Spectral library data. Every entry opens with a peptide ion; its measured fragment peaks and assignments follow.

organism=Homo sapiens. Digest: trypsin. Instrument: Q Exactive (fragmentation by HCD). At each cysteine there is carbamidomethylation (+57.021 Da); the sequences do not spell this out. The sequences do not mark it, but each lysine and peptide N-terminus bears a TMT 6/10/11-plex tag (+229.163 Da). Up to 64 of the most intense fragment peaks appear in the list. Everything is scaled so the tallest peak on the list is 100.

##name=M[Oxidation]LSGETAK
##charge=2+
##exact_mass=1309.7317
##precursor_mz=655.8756
| Peak m/z | intensity % | Annotation |
| :--- | :--- | :--- |
| 173.150 | 1 |  |
| 175.157 | 1 |  |
| 176.160 | 2 |  |
| 188.160 | 2 |  |
| 230.171 | 22 | cleaved tag |
| 285.213 | 5 |  |
| 313.208 | 9 |  |
| 330.235 | 1 |  |
| 372.281 | 4 |  |
| 376.276 | 8 | y1 |
| 377.206 | 4 | b1 |
| 398.296 | 3 |  |
| 403.251 | 1 |  |
| 426.292 | 4 | b2-CH4SO |
| 447.314 | 6 | y2 |
| 485.329 | 2 |  |
| 513.324 | 4 | b3-CH4SO |
| 548.361 | 9 | y3 |
| 570.346 | 2 | b4-CH4SO |
| 573.831 | 1 |  |
| 580.855 | 1 |  |
| 588.836 | 13 |  |
| 601.862 | 3 |  |
| 602.852 | 2 |  |
| 614.870 | 2 |  |
| 623.374 | 3 |  |
| 623.875 | 100 | prec-CH4SO^2 |
| 648.363 | 4 |  |
| 671.395 | 2 |  |
| 677.408 | 2 | y4 |
| 699.389 | 7 | b5-CH4SO |
| 734.426 | 7 | y5 |
| 789.432 | 1 |  |
| 800.435 | 4 | b6-CH4SO |
| 821.458 | 8 | y6 |
| 829.427 | 2 |  |
| 871.472 | 3 | b7-CH4SO |
| 889.486 | 2 |  |
| 934.543 | 7 | y7 |
| 1017.579 | 7 |  |
| 1071.608 | 2 |  |
| 1072.594 | 1 |  |
| 1074.605 | 2 |  |
| 1088.617 | 14 |  |
| 1089.619 | 23 |  |
| 1092.623 | 14 |  |
| 1153.616 | 1 |  |
$$$$
How sure: secure